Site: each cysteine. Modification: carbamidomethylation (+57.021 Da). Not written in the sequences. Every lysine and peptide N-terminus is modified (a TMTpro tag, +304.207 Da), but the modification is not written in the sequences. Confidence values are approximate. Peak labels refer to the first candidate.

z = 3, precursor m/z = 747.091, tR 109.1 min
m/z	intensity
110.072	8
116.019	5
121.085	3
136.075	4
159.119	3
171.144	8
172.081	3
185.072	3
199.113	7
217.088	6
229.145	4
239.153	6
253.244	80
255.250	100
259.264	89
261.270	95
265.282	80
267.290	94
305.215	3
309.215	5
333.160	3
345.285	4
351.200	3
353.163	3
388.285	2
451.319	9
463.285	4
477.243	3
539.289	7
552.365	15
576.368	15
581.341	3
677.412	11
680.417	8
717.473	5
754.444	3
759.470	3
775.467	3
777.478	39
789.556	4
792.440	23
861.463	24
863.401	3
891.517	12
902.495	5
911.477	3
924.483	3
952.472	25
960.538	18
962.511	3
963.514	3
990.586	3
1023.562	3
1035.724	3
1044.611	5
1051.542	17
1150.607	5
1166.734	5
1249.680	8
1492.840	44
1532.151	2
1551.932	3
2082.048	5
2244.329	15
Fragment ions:
- 451.319: y1 +K
- 552.365: y2 +T
- 680.417: y3 +Q
- 777.478: y4 +P
- 891.517: y5 +N
- 990.586: y6 +V
- 463.285: b2 +GT
- 576.368: b3 +L
- 677.412: b4 +T
- 792.440: b5 +D
- 952.472: b6 +C
- 1051.542: b7 +V
- 1150.607: b8 +V
- 1249.680: b9 +V
- 759.470: y4-H2O
- 305.215: intact tag
Interpretation: GTLTDCVVVVNPQTK - very high
Modified residues: only the fixed ones
Theoretical neutral mass: 2238.2539 Da
Explained intensity: 20%
Cleavages seen: 13 of 14
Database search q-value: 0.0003
Protein: Heterogeneous nuclear ribonucleoprotein A0 (A0A8C2LJU2)
Location: 31-45
Measured neutral mass: 2238.251 Da
Specificity: one end was not made by the enzyme
Order not fixed by the main ion series: G1-T2

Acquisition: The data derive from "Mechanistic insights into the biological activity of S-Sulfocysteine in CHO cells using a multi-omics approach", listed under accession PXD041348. Taxon: Cricetulus griseus. Conditions of this sample: run type: fraction series; strain: CHO-K1 GS; material: cells; extract: tryptic peptides, high pH reversed-phase fraction; fraction: fraction 3. The proteins underwent trypsin digestion. What were the spectra measured on? timsTOF Pro.